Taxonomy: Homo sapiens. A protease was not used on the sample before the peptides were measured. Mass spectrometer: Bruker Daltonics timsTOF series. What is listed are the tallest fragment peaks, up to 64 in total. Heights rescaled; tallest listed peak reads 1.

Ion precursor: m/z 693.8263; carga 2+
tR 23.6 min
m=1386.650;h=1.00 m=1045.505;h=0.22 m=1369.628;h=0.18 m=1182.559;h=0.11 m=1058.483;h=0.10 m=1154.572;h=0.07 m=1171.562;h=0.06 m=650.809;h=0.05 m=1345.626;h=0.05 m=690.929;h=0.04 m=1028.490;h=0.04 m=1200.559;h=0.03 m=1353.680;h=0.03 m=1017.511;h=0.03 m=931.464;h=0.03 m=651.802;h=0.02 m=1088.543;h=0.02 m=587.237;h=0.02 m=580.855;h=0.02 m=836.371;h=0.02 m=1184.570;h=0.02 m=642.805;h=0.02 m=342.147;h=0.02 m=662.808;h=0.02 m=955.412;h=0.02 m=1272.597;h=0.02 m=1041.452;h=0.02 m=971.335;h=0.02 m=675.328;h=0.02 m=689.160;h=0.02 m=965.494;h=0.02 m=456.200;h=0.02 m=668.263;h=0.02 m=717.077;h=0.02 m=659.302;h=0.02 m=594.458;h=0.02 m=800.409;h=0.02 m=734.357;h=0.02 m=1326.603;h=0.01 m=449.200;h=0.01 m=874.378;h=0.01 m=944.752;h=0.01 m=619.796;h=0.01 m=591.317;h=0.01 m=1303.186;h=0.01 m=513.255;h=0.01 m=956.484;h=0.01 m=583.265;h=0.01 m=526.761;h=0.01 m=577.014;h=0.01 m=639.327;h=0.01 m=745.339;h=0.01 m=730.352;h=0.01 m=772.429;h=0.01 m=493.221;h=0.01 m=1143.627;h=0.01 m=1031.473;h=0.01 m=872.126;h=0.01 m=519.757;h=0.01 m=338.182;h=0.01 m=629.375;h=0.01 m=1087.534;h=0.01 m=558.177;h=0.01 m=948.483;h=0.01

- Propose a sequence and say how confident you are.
  NTISERVMNHW
ID confidence: very high
Close rivals: none

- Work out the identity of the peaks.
  342.147 y2, 456.200 y3, 583.265 b10-NH3++, 587.237 y4, 772.429 a7, 800.409 b7, 931.464 b8, 1017.511 a9, 1028.490 b9-NH3, 1041.452 y8-NH3, 1045.505 b9, 1058.483 y8, 1154.572 a10, 1171.562 y9, 1182.559 b10, 1272.597 y10, 1386.650 p

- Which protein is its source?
  Polyunsaturated fatty acid 5-lipoxygenase (ALOX5, P09917), residues 217 to 227.